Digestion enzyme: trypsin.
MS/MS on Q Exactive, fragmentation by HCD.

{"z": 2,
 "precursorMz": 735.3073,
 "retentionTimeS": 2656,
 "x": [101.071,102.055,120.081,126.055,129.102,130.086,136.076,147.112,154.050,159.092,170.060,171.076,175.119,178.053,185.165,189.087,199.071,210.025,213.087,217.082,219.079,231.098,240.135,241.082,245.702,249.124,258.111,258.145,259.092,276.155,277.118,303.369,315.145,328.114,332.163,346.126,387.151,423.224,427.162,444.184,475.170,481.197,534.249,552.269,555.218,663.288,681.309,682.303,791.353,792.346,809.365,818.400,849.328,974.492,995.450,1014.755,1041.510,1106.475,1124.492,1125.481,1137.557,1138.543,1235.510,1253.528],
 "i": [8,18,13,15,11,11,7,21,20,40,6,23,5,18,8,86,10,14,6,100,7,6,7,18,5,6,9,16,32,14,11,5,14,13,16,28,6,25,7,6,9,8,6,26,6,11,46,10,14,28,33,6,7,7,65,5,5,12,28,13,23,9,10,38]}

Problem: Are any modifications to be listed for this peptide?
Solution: None.

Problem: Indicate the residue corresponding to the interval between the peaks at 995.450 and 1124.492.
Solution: Between the peaks lies a gap of 129.042, matching glutamate (E), for which the residue mass is 129.043.

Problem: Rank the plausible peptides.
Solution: SEEEWQEEFEK
Posterior probability: 99%
Next best: none close

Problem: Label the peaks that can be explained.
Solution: y1+ 147.112; y2+ 276.155; y3+ 423.224; y4+ 552.269; y5+ 681.309; y6+ 809.365; y7+ 995.450; y8+ 1124.492; y9+ 1253.528; b2+ 217.082; b3+ 346.126; b4+ 475.170; y1-H2O+ 129.102; y1-NH3+ 130.086; y2-H2O+ 258.145; y4-H2O+ 534.249; y5-H2O+ 663.288; y6-H2O+ 791.353; y6-NH3+ 792.346; y8-H2O+ 1106.475; y9-H2O+ 1235.510; b2-H2O+ 199.071; b3-H2O+ 328.114; a2+ 189.087; int. EE-CO 231.098; int. EE-H2O 241.082; int. EF-CO 249.124; int. QE 258.111; int. EE 259.092; int. EF 277.118; int. WQ 315.145; int. QEE 387.151; immonium Q 101.071; immonium E 102.055; immonium F 120.081; immonium W 159.092